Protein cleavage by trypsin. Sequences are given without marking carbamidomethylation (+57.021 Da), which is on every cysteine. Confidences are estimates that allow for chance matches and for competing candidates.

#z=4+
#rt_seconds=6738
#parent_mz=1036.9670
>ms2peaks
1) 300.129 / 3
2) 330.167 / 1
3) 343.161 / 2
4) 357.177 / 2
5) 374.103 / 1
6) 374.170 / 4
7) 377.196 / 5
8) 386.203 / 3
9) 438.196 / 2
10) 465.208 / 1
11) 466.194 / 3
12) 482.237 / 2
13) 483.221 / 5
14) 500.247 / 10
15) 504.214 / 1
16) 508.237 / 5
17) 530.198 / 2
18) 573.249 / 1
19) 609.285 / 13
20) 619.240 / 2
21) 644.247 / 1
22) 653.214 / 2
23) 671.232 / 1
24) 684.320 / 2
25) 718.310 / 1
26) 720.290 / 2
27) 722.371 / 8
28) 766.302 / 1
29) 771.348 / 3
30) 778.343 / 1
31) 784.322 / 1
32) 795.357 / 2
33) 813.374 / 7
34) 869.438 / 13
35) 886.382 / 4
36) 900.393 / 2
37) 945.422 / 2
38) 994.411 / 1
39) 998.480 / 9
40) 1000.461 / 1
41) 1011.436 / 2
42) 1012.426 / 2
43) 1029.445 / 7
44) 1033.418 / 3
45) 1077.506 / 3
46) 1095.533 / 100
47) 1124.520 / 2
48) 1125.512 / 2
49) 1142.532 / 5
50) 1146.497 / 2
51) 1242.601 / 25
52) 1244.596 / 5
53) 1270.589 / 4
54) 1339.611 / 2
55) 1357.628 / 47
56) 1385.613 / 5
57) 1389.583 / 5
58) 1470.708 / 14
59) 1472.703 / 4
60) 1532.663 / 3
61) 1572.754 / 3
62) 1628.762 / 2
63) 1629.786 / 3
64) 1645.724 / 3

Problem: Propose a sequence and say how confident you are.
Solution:
* SLGQNPSESELQDM[Oxidation]INEVDADNNGTIDFPEFLTMMAR (0.99)

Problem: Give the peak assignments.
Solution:
377.196: y3
508.237: y4
609.285: y5
722.371: y6
869.438: y7
998.480: y8
1095.533: y9
1242.601: y10
1357.628: y11
1470.708: y12
386.203: b4
500.247: b5
813.374: b8
1029.445: b10
1142.532: b11
1270.589: b12
1385.613: b13
1532.663: b14
1645.724: b15
1339.611: y11-H2O
482.237: b5-H2O
483.221: b5-NH3
795.357: b8-H2O
1011.436: b10-H2O
1012.426: b10-NH3
1124.520: b11-H2O
1125.512: b11-NH3
300.129: internal GQN
330.167: internal SEL
343.161: internal NEV
357.177: internal LQD
374.170: internal FPE
504.214: internal LQDM[Oxidation]

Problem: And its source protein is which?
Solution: Calmodulin (SMACR_04466, A0A8S8ZUQ1), residues 39 to 75.

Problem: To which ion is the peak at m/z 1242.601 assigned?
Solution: At m/z 1242.601: y10, corresponding to the last 10 residues (FPEFLTMMAR), charge 1+.

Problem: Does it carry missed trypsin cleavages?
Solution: No missed sites.

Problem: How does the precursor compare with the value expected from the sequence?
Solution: Theoretical m/z 1036.9660; mass error +1.0 ppm.